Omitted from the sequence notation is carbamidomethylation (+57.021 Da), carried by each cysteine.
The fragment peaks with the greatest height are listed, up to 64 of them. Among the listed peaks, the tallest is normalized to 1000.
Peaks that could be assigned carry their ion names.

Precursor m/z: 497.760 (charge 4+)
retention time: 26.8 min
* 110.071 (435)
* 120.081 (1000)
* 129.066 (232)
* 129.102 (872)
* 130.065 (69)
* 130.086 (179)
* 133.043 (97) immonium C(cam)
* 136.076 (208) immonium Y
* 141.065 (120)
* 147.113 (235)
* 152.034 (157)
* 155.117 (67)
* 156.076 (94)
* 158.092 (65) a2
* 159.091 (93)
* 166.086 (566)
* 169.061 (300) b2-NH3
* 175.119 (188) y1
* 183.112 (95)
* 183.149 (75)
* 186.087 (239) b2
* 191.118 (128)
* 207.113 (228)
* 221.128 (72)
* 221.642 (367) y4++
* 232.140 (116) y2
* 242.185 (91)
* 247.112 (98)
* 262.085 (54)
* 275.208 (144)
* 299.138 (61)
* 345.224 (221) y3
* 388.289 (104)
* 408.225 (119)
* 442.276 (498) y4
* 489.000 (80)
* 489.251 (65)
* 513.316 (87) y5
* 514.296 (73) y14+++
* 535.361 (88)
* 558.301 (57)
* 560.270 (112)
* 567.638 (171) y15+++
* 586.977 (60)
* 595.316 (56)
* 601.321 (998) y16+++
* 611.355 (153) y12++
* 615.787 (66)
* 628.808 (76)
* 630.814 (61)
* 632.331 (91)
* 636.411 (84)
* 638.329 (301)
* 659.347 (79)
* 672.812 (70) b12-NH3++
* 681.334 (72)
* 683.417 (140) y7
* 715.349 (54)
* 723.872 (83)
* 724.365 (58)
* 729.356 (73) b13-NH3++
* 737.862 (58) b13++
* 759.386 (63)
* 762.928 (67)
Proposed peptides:
1. GQTCYRPLRGDGLAPLGR picked at isotope +1 (good)
Modified residues: only the fixed ones | Formula: C84H139N29O25S | Calculated monoisotopic mass: 1986.0218 Da | Share of listed intensity explained: 37% | Bond coverage: 10 of 17 | Protein: Cathepsin Z (CTSZ, Q9UBR2) | Residues: 30-47 | Organism: Homo sapiens

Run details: Source species: Homo sapiens. Spectra were acquired by HCD fragmentation.